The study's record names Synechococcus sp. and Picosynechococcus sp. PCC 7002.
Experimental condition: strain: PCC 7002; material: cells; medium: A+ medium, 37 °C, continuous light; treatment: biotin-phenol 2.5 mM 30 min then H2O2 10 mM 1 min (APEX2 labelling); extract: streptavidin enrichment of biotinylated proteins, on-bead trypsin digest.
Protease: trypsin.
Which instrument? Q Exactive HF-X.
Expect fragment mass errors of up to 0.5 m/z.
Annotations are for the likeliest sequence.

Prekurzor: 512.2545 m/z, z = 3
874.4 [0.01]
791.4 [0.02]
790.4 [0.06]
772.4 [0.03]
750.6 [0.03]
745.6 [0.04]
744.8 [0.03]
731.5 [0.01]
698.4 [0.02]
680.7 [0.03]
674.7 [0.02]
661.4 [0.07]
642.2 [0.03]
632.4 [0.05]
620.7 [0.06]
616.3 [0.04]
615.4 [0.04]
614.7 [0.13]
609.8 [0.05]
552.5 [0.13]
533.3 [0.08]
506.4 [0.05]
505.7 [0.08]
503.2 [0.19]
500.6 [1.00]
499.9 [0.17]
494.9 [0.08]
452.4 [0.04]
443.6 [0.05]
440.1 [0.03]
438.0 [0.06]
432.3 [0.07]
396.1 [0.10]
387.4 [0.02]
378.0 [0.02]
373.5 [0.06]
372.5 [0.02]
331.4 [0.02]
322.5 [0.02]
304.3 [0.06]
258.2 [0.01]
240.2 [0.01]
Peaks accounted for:
304.3  y2+
432.3  y3+
533.3  y4+
661.4  y5+
331.4  y5++
790.4  y6+
396.1  y6++
452.4  y7++
632.4  b6+
745.6  b7+
373.5  b7++
438.0  b8++
552.5  b10++ or y9-H2O++
791.4  y6+ isotope
Best candidate: QAVDAFIEQTQER
Reliability: secure
PTMs: none | Calculated monoisotopic mass: 1533.7423 Da | Precursor mass error: -0.4 ppm | Intensity explained: 27% | Bond coverage: 6 of 12 | From protein: Argininosuccinate synthase (argG, B1XN65) | Residues: 324-336 | Measured neutral mass: 1533.742 Da